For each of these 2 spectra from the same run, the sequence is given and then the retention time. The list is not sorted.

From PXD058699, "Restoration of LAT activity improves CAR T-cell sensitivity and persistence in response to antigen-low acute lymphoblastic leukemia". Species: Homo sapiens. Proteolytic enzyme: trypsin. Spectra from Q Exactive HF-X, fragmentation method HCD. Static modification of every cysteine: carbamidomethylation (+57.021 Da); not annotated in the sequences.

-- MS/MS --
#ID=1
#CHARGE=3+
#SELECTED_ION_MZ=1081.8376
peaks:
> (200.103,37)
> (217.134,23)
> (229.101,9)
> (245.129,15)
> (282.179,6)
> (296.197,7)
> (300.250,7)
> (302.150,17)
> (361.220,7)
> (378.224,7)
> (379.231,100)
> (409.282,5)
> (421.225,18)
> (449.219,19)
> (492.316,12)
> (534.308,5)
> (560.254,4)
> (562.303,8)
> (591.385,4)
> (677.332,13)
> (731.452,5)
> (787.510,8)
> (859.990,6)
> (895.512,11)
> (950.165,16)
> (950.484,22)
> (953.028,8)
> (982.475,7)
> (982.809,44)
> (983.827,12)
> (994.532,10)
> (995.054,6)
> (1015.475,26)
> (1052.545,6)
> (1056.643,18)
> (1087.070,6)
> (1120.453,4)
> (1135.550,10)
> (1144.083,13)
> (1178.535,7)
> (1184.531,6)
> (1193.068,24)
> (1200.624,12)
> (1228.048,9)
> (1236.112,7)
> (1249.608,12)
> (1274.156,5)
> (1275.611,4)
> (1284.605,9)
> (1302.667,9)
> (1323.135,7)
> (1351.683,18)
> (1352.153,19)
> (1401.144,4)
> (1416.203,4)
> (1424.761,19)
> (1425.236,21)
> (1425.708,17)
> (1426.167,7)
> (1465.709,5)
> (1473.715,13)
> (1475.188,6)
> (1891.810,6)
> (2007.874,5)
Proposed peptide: AQPFGFIDS[+79.9663]DT[+79.9663]DAEEER[+6.0201]IPATPVVIPMK[+4.0251] (prob. 0.99)
Fragment assignments: 200.103 b2; 282.179 y2; 296.197 y5(2+); 302.150 PFG internal; 361.220 y3-H2O; 379.231 y3; 409.282 PVVI internal; 449.219 PFGF internal; 492.316 y4; 562.303 PFGFI internal; 591.385 y5; 677.332 PFGFID internal; 787.510 y7; 859.990 y15(2+); 895.512 y16(2+); 953.028 y17(2+); 994.532 y18-H3PO4(2+); 1015.475 y26(3+); 1056.643 y10; 1135.550 y20-H3PO4(2+); 1184.531 y20(2+); 1193.068 y21-H3PO4(2+); 1249.608 y22-H3PO4(2+); 1323.135 y23-H3PO4(2+); 1473.715 y26-H3PO4(2+)
Retention time: 121.5 min

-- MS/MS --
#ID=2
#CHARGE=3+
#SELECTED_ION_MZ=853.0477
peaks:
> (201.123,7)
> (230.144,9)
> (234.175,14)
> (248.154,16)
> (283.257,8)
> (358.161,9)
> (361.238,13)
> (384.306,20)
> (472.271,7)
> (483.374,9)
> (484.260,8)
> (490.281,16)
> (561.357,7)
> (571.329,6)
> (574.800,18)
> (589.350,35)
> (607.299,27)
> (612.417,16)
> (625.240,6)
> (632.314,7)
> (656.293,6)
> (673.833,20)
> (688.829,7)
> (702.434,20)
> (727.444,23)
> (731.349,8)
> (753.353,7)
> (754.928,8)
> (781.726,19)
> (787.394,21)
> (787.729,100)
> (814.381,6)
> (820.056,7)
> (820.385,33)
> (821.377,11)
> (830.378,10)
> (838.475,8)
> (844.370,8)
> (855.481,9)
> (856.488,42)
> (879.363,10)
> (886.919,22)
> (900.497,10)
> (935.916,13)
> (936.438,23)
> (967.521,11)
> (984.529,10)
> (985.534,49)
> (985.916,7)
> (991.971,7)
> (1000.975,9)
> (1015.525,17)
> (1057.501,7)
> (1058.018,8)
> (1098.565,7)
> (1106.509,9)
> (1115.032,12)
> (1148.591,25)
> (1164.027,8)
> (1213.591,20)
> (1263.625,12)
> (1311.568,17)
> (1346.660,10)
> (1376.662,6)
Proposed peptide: K[+4.0251]DIEVLS[+79.9663]EDT[+79.9663]DYEEDEVTK[+4.0251]K[+4.0251] (prob. 0.99)
Fragment assignments: 201.123 VT internal; 230.144 b2-H2O; 234.175 TK[+4.0251] internal; 248.154 b2; 283.257 y2; 358.161 DIE internal; 361.238 b3; 384.306 y3; 472.271 b4-H2O; 483.374 y4; 484.260 y8-H2O(2+); 490.281 b4; 561.357 a5; 574.800 y9(2+); 589.350 b5; 612.417 y5; 632.314 y10(2+); 656.293 b11-H3PO4(2+); 673.833 y11-H3PO4(2+); 702.434 b6; 727.444 y6; 731.349 y12-H3PO4(2+); 820.385 precursor-H3PO4(3+); 838.475 y7-H2O; 856.488 y7; 879.363 y14-H3PO4(2+); 900.497 b8-H3PO4; 935.916 y15-H3PO4(2+); 967.521 y8-H2O; 985.534 y8; 1015.525 b9-H3PO4; 1106.509 y18-H3PO4(2+); 1148.591 y9; 1164.027 y19-H3PO4(2+); 1263.625 y10; 1311.568 b11-H3PO4; 1346.660 y11-H3PO4
Retention time: 69.4 min